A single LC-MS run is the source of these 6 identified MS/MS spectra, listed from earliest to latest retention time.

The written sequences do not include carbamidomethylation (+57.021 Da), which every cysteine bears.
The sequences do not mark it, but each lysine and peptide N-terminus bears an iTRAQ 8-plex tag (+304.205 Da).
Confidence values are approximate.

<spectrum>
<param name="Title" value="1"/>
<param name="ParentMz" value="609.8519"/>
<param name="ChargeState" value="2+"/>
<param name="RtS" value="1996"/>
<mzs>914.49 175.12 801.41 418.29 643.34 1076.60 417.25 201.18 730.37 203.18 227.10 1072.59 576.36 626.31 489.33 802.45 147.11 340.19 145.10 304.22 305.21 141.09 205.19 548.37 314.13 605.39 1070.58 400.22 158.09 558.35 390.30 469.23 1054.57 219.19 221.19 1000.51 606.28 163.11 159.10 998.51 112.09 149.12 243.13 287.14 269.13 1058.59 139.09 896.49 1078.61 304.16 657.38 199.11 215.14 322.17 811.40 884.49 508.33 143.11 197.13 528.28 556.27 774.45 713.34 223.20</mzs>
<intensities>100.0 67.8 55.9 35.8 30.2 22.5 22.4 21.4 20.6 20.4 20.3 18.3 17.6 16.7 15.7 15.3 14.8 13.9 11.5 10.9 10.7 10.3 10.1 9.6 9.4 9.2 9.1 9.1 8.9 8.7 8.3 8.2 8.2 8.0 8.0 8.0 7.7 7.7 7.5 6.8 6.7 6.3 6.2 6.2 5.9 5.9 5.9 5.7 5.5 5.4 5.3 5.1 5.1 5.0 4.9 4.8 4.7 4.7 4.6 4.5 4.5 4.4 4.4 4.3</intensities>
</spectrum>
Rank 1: LASPELER
Confidence: secure, 99%
Mods: only the fixed ones; Protein: Transcription factor Jun (JUN, A0A452DQ92)
Annotated peaks:
ion	m/z
y1	175.12
y2	304.16
y3	417.25
y5	643.34
y5^2+	322.17
y6	730.37
y7	801.41
b1	418.29
b2	489.33
b3	576.36
b5	802.45
y1-17	158.09
y2-17	287.14
y3-17	400.22
y4-18	528.28
y5-17	626.31
y6-17	713.34
b3-18	558.35
a1	390.30
a3	548.37
int(PE-28)	199.11
int(EL-28)	215.14
int(PE)	227.10
int(EL)	243.13
int(SPE)	314.13
int(PEL)	340.19
int(PELE)	469.23
imm R-17	112.09
cleaved tag	305.21

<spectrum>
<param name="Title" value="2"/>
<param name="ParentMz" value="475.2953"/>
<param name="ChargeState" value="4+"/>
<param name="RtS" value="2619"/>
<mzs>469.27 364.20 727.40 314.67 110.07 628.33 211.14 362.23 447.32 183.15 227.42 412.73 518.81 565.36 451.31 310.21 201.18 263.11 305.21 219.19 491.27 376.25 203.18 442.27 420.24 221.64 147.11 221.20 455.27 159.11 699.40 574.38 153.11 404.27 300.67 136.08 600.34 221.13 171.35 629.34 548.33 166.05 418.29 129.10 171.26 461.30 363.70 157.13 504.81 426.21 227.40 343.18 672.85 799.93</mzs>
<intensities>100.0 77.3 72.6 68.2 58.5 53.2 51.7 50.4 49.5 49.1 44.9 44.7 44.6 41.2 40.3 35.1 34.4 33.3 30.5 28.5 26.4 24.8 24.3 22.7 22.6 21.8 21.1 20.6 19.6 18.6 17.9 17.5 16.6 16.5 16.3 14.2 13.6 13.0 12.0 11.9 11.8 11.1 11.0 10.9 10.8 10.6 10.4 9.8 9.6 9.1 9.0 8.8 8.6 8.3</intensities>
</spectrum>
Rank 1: DAHVPIVLAINK
Confidence: secure, 99%
Mods: only the fixed ones; Protein: Translation initiation factor IF-2, mitochondrial (MTIF2, A0A452E3C1)
Annotated peaks:
ion	m/z
y1	451.31
y2	565.36
b1	420.24
b2	491.27
b3	628.33
b3^2+	314.67
b4	727.40
b4^2+	364.20
b5^2+	412.73
b6^2+	469.27
b7^2+	518.81
y2-17	548.33
a3	600.34
a4	699.40
int(PI-28)	183.15
int(PI)	211.14
imm H	110.07
cleaved tag	305.21

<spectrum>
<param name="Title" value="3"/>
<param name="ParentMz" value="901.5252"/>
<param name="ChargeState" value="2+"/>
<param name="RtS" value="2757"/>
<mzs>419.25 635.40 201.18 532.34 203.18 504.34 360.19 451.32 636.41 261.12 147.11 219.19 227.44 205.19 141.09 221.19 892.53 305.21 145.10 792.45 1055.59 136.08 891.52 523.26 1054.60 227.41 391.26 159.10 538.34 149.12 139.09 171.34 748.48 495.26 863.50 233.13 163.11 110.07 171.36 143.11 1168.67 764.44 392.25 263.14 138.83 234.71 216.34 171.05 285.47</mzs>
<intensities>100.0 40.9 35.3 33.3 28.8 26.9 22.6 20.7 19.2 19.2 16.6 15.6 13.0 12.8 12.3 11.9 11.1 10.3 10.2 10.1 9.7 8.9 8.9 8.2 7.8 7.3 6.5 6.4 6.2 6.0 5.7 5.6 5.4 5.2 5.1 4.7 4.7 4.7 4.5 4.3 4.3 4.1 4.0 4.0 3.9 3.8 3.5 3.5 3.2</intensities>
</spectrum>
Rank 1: NLPYVYIPSK
Confidence: probable, 90%
Mods: only the fixed ones; Protein: H/ACA ribonucleoprotein complex subunit 2 (NHP2, A0A452EPY4)
Annotated peaks:
ion	m/z
y1	451.32
y2	538.34
y3	635.40
y4	748.48
b1	419.25
b2	532.34
b4	792.45
b5	891.52
a1	391.26
a2	504.34
precursor-18^2+	892.53
int(PY)	261.12
int(YV)	263.14
int(PYVY)	523.26
imm Y	136.08
cleaved tag	305.21

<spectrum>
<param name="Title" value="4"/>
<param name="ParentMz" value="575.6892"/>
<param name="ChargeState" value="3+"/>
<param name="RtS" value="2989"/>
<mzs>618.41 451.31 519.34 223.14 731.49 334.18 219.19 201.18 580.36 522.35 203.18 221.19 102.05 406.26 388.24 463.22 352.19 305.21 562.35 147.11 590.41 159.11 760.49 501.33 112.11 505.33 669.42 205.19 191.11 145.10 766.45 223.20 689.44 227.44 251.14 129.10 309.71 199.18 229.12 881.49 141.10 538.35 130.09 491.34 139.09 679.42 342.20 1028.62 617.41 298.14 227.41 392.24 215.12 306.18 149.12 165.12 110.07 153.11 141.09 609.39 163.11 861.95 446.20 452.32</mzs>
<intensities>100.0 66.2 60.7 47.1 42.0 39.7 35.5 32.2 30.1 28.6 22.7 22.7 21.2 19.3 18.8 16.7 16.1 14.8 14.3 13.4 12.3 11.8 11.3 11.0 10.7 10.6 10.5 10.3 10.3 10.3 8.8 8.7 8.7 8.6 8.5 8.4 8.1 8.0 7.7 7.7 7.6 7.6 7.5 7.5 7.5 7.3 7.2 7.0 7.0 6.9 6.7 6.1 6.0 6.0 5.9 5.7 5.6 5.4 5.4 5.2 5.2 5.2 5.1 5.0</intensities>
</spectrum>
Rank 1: TIVLLDSVEK
Confidence: secure, 99%
Mods: only the fixed ones
Annotated peaks:
ion	m/z
y1	451.31
y2	580.36
y3	679.42
y4	766.45
y5	881.49
b1	406.26
b2	519.34
b3	618.41
b4	731.49
y2-18	562.35
b2-18	501.33
b7-18	1028.62
a2	491.34
a3	590.41
int(LLD)	342.20
imm E	102.05
cleaved tag	305.21

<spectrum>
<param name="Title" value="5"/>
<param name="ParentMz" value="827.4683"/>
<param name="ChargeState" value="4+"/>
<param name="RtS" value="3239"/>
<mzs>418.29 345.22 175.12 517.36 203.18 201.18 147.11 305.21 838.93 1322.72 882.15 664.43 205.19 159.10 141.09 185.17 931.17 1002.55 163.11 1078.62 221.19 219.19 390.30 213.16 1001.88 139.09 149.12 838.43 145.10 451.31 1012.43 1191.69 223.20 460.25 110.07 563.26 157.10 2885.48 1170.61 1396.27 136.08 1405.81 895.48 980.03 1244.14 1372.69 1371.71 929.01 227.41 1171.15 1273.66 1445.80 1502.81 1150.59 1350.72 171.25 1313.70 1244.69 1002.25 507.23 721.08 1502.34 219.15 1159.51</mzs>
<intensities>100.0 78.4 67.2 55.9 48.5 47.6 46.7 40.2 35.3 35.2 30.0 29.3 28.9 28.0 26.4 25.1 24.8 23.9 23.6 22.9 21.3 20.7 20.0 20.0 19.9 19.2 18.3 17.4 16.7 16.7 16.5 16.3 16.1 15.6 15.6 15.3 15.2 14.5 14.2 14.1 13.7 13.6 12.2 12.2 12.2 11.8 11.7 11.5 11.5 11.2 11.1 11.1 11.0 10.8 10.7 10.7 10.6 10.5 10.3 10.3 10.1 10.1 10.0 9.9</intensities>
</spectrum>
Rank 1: IVFPAAEDREQDLITIIGKEDAVR
Confidence: probable, 90%
Mods: only the fixed ones
Annotated peaks:
ion	m/z
y1	175.12
y3	345.22
y4	460.25
y7	1078.62
y8	1191.69
y10	1405.81
y15^2+	1002.55
y20^2+	1273.66
b1	418.29
b2	517.36
b3	664.43
b12^2+	838.43
y21-17^2+	1313.70
a1	390.30
cleaved tag	305.21

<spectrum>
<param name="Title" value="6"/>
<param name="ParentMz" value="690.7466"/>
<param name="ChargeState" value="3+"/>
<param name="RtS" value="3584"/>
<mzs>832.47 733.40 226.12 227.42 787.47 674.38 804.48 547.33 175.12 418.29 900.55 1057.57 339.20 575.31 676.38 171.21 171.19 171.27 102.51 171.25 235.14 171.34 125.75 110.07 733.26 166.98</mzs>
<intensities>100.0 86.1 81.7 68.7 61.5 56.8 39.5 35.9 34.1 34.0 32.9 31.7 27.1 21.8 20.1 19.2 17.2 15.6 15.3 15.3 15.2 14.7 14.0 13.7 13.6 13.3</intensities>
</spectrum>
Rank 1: IEEGVPQLLIVLTADR
Confidence: probable, 90%
Mods: only the fixed ones
Annotated peaks:
ion	m/z
y1	175.12
y5	575.31
y6	674.38
y7	787.47
y8	900.55
b1	418.29
b2	547.33
b3	676.38
b4	733.40
b5	832.47
b7	1057.57
a5	804.48
int(PQ)	226.12
int(PQL)	339.20

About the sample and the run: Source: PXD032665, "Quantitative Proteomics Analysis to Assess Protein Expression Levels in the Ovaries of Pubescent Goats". Species: Capra hircus. Experimental condition: strain: Anhui white goat; material: ovary; itraq mix: prepubertal and pubertal ovaries. The sample was digested using trypsin. Source instrument: Q Exactive HF.